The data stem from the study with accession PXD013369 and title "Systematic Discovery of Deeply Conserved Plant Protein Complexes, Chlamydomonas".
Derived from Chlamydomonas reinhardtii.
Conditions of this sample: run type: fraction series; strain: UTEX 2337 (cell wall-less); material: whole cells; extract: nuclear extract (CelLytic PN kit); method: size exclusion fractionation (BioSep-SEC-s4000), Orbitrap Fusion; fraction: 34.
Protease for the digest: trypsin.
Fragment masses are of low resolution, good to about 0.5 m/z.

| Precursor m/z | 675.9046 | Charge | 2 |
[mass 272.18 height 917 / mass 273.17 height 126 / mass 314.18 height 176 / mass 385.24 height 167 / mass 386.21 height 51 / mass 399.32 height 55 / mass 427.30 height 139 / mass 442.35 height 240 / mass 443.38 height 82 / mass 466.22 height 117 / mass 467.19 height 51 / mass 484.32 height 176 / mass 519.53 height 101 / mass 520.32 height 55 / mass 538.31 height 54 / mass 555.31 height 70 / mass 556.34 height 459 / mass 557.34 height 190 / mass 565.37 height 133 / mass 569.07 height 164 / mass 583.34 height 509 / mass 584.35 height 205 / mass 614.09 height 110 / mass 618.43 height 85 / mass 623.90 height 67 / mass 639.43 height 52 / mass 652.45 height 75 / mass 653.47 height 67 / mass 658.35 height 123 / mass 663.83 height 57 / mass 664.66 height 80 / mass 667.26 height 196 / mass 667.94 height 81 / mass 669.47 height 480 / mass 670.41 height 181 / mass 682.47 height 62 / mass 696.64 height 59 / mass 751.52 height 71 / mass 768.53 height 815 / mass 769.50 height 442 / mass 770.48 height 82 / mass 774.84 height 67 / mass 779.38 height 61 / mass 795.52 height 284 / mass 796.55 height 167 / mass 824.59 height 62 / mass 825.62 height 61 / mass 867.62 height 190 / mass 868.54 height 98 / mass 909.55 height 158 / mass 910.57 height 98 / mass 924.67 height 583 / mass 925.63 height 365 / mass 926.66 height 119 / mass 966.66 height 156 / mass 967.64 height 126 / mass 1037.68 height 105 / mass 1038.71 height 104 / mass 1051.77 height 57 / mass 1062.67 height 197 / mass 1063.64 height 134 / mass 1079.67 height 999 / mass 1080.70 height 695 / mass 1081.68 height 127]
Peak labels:
272.18 → y2 +PR
385.24 → y3 +L
442.35 → y4 +G
556.34 → y5 +N
669.47 → y6 +I
768.53 → y7 +V
867.62 → y8 +V
924.67 → y9 +G
1037.68 → y10 +L
519.53 → y10 2+
569.07 → y11 2+ +V
314.18 → b3 +VDV
427.30 → b4 +L
484.32 → b5 +G
583.34 → b6 +V
682.47 → b7 +V
795.52 → b8 +I
909.55 → b9 +N
966.66 → b10 +G
1079.67 → b11 +L
538.31 → y5-H2O
652.45 → y6-NH3
751.52 → y7-NH3
466.22 → b5-H2O
565.37 → b6-H2O
1062.67 → b11-NH3
399.32 → a4
555.31 → a6
1051.77 → a11
386.21 → y3 isotope
443.38 → y4 isotope
467.19 → b5-H2O isotope
557.34 → y5 isotope
584.35 → b6 isotope
670.41 → y6 isotope
769.50 → y7 isotope
796.55 → b8 isotope
868.54 → y8 isotope
910.57 → b9 isotope
925.63 → y9 isotope
1063.64 → b11-NH3 isotope
1080.70 → b11 isotope
Proposed peptide: VDVLGVVINGLPR
Estimated confidence: secure
Elemental formula: C61H107N17O17 | Calculated mass: 1349.8031 Da | Intensity explained: 84% | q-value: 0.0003 | Protein: Phosphate acetyltransferase (CHLRE_17g699000v5, A0A2K3CNT9) | Location: 231-243 | Protein's organism: Chlamydomonas reinhardtii | Observed mass: 1349.795 Da